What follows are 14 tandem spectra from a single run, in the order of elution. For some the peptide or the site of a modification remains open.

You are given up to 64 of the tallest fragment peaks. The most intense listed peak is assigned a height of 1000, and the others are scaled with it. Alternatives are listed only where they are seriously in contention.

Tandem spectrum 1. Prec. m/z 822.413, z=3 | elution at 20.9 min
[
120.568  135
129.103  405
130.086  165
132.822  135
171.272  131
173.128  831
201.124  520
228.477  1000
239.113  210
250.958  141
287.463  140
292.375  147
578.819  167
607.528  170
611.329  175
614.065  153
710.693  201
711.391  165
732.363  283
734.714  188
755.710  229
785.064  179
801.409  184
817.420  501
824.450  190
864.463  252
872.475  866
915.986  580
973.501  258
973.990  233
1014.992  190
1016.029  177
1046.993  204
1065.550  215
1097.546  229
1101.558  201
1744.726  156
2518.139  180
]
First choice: SLATM[+15.9949]DSPPHQKQPQRGEVSQK (good)
Interpreted peaks: 129.103 (y1-H2O), 130.086 (y1-NH3), 173.128 (a2), 201.124 (b2), 755.710 (y20(3+)), 872.475 (y15(2+)), 915.986 (y16(2+)), 973.501 (y17(2+)), 1065.550 (y19-CH4SO(2+)), 1097.546 (y19(2+))

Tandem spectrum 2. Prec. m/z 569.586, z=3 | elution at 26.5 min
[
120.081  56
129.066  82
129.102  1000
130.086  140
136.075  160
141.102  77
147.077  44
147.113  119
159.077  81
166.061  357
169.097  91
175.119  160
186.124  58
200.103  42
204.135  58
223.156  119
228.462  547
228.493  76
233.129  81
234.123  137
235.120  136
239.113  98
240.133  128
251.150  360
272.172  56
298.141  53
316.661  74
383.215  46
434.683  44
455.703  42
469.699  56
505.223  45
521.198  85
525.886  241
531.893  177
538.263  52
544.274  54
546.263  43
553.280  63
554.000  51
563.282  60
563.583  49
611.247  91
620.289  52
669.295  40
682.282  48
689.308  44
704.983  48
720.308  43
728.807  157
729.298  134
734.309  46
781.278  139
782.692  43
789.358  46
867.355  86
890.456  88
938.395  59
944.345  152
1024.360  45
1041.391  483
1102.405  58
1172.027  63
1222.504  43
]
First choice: IHTGEKPFECEECGK (fair)
Interpreted peaks: 120.081 (imm. F), 129.102 (y1-H2O), 130.086 (y1-NH3), 147.113 (y1), 186.124 (y2-H2O), 204.135 (y2), 223.156 (a2), 251.150 (b2), 521.198 (y9(2+)), 531.893 (y14(3+)), 538.263 (b5), 563.583 (precursor-H2O(3+)), 720.308 (y13-NH3(2+)), 728.807 (y13(2+)), 944.345 (y8), 1024.360 (y9-NH3), 1041.391 (y9)

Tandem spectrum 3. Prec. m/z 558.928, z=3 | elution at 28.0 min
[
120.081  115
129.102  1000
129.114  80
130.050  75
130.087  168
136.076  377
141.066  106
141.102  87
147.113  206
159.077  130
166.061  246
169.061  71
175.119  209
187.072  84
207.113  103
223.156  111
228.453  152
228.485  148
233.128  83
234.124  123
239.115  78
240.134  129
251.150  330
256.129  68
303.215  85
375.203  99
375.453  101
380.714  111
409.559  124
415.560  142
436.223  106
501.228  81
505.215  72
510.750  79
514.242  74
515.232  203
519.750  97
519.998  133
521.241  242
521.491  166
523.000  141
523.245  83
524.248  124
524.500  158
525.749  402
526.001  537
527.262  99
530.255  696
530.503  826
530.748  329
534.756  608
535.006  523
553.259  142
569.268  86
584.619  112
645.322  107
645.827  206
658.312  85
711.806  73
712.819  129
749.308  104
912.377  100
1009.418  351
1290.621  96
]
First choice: IHTGEKPFECPECGK (good)
Interpreted peaks: 120.081 (imm. F), 129.102 (y1-H2O), 130.087 (y1-NH3), 147.113 (y1), 223.156 (a2), 251.150 (b2), 505.215 (y9(2+)), 515.232 (y5-H2O), 553.259 (precursor-NH3(3+)), 569.268 (y10(2+)), 712.819 (y13(2+)), 912.377 (y8), 1009.418 (y9)

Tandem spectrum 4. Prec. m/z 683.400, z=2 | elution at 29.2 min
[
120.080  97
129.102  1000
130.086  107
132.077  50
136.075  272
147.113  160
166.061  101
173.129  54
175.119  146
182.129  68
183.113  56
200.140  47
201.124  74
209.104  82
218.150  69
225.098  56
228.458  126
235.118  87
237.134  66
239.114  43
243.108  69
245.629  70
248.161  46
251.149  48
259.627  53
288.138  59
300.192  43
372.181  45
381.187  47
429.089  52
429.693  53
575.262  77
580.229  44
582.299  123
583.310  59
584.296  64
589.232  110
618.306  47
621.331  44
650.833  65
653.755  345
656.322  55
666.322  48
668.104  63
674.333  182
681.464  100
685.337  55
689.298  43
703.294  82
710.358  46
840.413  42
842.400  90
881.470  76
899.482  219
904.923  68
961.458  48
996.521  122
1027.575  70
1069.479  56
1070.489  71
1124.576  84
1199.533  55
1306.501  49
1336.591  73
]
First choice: SLVM[+15.9949]HTPPVLKK (good)
Interpreted peaks: 129.102 (y1-H2O), 130.086 (y1-NH3), 147.113 (y1), 173.129 (a2), 183.113 (b2-H2O), 201.124 (b2), 300.192 (b3), 584.296 (b5), 681.464 (y6), 685.337 (b6)
Probable second peptide in the scan: HAATHGPADCSEEVAEVKPKPETEAK (4+), giving 209.104 (b2), 218.150 (y2), 381.187 (b4), 674.333 (y6), 899.482 (y8), 1027.575 (y9)

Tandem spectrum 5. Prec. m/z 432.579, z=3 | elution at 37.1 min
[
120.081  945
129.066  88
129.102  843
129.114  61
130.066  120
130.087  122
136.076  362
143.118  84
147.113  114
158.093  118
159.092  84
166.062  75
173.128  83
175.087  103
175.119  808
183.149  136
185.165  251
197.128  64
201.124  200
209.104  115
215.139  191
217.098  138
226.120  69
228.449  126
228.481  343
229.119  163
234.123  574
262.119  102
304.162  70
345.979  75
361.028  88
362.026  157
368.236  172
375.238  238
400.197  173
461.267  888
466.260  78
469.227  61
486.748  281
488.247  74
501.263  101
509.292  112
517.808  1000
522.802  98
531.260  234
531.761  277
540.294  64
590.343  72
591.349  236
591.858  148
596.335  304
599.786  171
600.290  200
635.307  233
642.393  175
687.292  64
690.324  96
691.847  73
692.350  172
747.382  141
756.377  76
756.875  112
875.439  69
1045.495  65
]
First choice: NFLGEKYIRR (good)
Interpreted peaks: 120.081 (imm. F), 129.114 (imm. R), 136.076 (imm. Y), 158.093 (y1-NH3), 175.119 (y1), 234.123 (a2), 262.119 (b2), 368.236 (y5(2+)), 461.267 (y7(2+)), 509.292 (y8-NH3(2+)), 517.808 (y8(2+)), 590.343 (y4-NH3), 591.349 (y9(2+))

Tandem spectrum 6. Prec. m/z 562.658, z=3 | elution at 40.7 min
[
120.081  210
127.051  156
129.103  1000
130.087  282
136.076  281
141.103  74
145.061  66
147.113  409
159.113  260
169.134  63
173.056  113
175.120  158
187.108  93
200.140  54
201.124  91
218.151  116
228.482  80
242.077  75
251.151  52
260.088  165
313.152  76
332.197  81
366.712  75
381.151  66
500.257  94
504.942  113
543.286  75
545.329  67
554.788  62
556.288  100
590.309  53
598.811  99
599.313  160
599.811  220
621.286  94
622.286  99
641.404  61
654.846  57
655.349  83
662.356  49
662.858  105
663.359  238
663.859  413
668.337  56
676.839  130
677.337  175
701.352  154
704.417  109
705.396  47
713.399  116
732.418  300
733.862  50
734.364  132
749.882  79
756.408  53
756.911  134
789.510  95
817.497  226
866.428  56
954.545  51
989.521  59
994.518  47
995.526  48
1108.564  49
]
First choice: RLYSLALHPNAFKR (good)
Interpreted peaks: 120.081 (imm. F), 136.076 (imm. Y), 175.120 (y1), 366.712 (y6(2+)), 704.417 (b6), 732.418 (y6), 817.497 (b7), 954.545 (b8)

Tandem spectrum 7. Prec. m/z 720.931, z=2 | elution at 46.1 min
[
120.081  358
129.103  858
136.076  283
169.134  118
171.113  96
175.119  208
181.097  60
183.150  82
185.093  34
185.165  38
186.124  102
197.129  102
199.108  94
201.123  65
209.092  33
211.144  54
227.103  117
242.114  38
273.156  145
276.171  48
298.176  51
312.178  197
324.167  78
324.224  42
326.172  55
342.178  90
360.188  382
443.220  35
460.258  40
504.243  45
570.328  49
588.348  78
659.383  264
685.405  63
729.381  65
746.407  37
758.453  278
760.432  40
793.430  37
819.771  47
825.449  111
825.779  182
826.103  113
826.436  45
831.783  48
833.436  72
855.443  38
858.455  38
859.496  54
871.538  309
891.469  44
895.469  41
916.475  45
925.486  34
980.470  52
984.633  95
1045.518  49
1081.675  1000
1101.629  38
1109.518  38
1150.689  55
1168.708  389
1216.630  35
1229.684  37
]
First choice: SGKSPILVATAVAAR (firm)
Interpreted peaks: 171.113 (int(VA)), 175.119 (y1), 183.150 (int(PI-CO)), 185.093 (int(SP)), 186.124 (int(GK)), 211.144 (int(PI)), 273.156 (b3), 298.176 (int(SPI)), 342.178 (b4-H2O), 360.188 (b4), 570.328 (b6), 588.348 (y6), 659.383 (y7), 758.453 (y8), 871.538 (y9), 1081.675 (y11), 1150.689 (y12-H2O), 1168.708 (y12)

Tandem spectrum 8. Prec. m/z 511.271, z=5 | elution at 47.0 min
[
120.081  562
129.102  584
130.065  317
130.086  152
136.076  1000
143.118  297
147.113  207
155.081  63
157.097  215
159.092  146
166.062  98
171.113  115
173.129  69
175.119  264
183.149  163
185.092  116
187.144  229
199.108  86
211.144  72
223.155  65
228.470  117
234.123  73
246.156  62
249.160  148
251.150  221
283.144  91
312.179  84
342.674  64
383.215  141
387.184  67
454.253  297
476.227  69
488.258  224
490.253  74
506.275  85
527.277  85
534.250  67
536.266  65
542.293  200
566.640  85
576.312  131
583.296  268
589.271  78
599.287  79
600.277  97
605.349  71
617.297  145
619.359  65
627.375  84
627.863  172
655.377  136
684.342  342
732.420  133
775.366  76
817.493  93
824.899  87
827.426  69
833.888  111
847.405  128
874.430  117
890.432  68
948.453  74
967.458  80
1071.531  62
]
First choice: KPTSQIPETKHPFSFPLENQAR (good)
Interpreted peaks: 120.081 (imm. F), 175.119 (y1), 199.108 (b4-NH3(2+)), 246.156 (y2), 488.258 (y4), 542.293 (b5), 599.287 (y5-H2O), 600.277 (y5-NH3), 617.297 (y5), 655.377 (b6)
Probable second peptide in the scan: SPGPSHPTFWTYTEAAHR (4+), giving 185.092 (b2), 312.179 (y2), 383.215 (y3), 454.253 (y4), 583.296 (y5), 684.342 (y6), 847.405 (y7), 948.453 (y8)

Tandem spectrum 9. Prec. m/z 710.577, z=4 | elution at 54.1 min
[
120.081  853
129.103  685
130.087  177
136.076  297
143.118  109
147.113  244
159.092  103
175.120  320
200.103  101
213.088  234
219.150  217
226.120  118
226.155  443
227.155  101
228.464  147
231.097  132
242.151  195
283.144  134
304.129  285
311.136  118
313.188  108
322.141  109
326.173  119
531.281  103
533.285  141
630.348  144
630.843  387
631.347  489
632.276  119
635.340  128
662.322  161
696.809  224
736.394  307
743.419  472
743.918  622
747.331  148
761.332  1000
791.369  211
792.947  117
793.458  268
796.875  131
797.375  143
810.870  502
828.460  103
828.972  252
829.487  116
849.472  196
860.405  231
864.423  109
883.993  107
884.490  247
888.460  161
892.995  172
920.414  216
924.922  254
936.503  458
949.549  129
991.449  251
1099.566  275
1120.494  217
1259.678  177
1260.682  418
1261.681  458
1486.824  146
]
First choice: RHRAEEPEEEEEVVEAEEETWAR (good)
Interpreted peaks: 159.092 (imm. W), 175.120 (y1), 533.285 (y4), 662.322 (y5), 696.809 (b11(2+)), 761.332 (b12(2+)), 791.369 (y6), 810.870 (b13(2+)), 860.405 (b14(2+)), 920.414 (y7), 924.922 (b15(2+)), 991.449 (y8), 1120.494 (y9)

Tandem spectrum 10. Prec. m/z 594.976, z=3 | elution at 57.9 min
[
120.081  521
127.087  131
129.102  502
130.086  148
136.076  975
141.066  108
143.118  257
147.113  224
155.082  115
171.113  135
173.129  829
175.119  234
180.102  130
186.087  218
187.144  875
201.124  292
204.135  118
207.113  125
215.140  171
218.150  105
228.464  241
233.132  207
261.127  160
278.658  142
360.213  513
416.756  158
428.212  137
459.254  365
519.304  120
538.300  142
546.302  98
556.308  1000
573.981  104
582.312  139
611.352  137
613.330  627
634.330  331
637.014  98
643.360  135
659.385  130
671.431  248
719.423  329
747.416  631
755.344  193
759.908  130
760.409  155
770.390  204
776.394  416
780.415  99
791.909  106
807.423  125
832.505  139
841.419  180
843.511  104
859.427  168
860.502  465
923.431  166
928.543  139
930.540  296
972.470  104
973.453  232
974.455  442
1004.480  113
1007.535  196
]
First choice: SLYRNILM[+15.9949]YGPPGTGK (firm)
Interpreted peaks: 127.087 (int(GP-CO)), 129.102 (y1-H2O), 130.086 (y1-NH3), 136.076 (imm. Y), 147.113 (y1), 155.082 (int(GP)), 173.129 (a2), 201.124 (b2), 204.135 (y2), 278.658 (y6(2+)), 459.254 (y5), 538.300 (y6-H2O), 556.308 (y6), 613.330 (y7), 634.330 (b5), 719.423 (a6), 747.416 (b6), 759.908 (y14-CH4SO(2+)), 760.409 (y14-CH4SO(2+) iso1), 776.394 (y8), 791.909 (y14(2+)), 832.505 (a7), 859.427 (y9-CH4SO), 860.502 (b7), 923.431 (y9), 1007.535 (b8)
Probable second peptide in the scan: M[+15.9949]LSALLTGVNR (2+), giving 175.119 (y1), 261.127 (b2), 546.302 (y5), 659.385 (y6), 843.511 (y8), 930.540 (y9)

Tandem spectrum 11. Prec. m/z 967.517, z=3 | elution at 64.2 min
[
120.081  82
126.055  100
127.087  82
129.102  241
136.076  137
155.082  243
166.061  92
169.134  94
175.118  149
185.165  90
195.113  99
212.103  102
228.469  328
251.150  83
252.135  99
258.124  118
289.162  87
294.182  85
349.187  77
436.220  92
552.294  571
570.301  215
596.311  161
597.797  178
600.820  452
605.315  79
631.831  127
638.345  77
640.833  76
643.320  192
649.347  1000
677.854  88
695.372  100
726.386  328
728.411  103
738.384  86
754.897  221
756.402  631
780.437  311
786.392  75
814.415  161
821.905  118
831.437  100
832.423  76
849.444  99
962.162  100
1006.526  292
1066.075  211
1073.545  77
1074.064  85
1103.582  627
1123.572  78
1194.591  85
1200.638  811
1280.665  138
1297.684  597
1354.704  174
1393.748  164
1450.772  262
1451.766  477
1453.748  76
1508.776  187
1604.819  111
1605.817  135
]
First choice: WAVGIKDPQIRDLLTPPADKPGQDNR (good)
Interpreted peaks: 175.118 (y1), 258.124 (b2), 289.162 (y2), 597.797 (y11(2+)), 814.415 (y7), 1066.075 (y19(2+)), 1123.572 (y20(2+)), 1194.591 (y11), 1297.684 (b24-H2O(2+)), 1354.704 (b25-H2O(2+)), 1450.772 (precursor(2+))

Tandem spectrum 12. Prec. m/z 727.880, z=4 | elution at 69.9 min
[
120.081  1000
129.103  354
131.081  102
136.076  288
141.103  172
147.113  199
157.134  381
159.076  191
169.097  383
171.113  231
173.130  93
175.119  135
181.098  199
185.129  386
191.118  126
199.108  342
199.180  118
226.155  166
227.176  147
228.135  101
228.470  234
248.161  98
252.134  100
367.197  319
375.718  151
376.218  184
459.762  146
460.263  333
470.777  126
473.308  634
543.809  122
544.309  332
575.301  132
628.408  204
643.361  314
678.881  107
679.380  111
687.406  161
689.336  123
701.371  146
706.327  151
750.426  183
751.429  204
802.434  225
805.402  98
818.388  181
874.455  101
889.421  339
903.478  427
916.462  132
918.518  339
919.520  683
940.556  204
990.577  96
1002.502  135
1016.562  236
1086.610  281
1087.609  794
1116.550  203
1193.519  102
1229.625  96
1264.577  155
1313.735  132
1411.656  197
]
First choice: IAFGGETDEATRYIAPTVLTDVDPKTK (good)
Interpreted peaks: 120.081 (imm. F), 129.103 (y1-H2O), 136.076 (imm. Y), 147.113 (y1), 157.134 (a2), 185.129 (b2), 248.161 (y2), 473.308 (y4), 687.406 (y6), 706.327 (b13(2+)), 802.434 (y7), 903.478 (y8), 1016.562 (y9), 1313.735 (y12), 1411.656 (b13)

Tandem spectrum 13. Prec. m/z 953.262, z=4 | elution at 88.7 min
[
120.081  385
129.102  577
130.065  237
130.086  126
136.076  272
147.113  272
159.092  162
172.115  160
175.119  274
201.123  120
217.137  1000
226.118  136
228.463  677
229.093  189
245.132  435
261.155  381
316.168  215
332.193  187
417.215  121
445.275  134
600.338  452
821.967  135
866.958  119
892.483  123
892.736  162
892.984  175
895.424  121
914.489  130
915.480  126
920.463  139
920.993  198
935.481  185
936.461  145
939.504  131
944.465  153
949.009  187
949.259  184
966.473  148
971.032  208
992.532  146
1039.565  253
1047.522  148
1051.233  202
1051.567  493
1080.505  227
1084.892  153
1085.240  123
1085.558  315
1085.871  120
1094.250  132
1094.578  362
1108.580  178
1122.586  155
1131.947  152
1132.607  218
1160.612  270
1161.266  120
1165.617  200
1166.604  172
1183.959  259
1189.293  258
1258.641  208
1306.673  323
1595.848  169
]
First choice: MLATLEPEQRAEIIHHLADLLTDQRDEILLANK (good)
Interpreted peaks: 129.102 (y1-H2O), 130.086 (y1-NH3), 147.113 (y1), 217.137 (a2), 245.132 (b2), 261.155 (y2), 316.168 (b3), 332.193 (y3), 417.215 (b4), 445.275 (y4), 600.338 (y10(2+)), 866.958 (b15(2+)), 914.489 (y16(2+)), 935.481 (b16(2+)), 949.009 (precursor-NH3(4+)), 949.259 (precursor-NH3(4+) iso1), 971.032 (y17(2+)), 1039.565 (y18(2+)), 1051.233 (y27(3+)), 1051.567 (y27(3+) iso1), 1084.892 (b28(3+)), 1094.250 (y28(3+)), 1094.578 (y28(3+) iso1), 1122.586 (b29(3+)), 1131.947 (y29(3+)), 1132.607 (b20-H2O(2+)), 1165.617 (y30(3+)), 1183.959 (b31(3+)), 1189.293 (y31(3+)), 1595.848 (b14)

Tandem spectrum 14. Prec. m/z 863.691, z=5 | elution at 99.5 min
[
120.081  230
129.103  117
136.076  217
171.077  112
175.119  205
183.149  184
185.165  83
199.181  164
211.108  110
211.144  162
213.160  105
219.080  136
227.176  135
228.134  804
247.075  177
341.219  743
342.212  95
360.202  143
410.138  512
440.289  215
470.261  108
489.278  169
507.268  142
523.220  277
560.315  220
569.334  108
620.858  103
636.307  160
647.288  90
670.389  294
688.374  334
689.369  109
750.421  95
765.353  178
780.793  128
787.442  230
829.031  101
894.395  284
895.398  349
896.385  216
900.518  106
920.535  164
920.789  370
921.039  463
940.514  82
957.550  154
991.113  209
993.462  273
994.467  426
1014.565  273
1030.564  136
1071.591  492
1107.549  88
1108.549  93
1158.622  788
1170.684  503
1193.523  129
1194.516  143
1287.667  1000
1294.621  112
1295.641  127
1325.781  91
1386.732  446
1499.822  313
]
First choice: DMYLIPLGATDKIPHPLVPFDGPGLELHRPNLLLGLIIR (tentative)
Interpreted peaks: 120.081 (imm. F), 136.076 (imm. Y), 175.119 (y1), 219.080 (a2), 247.075 (b2), 341.219 (int(NLL)), 410.138 (b3), 523.220 (b4), 636.307 (b5), 780.793 (y21(3+)), 991.113 (y18(2+)), 1158.622 (b21-H2O(2+)), 1170.684 (y21(2+))
Probable second peptide in the scan: LLEEMDQEFGVSTLVEEEFGQR (3+), giving 227.176 (b2), 360.202 (y3), 507.268 (y4), 765.353 (y6), 894.395 (y7), 993.462 (y8)

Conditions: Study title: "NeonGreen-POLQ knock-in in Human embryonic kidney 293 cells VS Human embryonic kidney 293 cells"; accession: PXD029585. Sample from Homo sapiens. Nuclear extracts (5 mg) immunoprecipitated with mNeonGreen-Trap magnetic agarose beads, on-bead trypsin/LysC digestion, C18 StageTip desalting; label-free nanoLC-MS/MS on Orbitrap Exploris 480. The peptides come from proteins digested with trypsin. The instrument in this experiment was Orbitrap Exploris 480; ions were fragmented by HCD.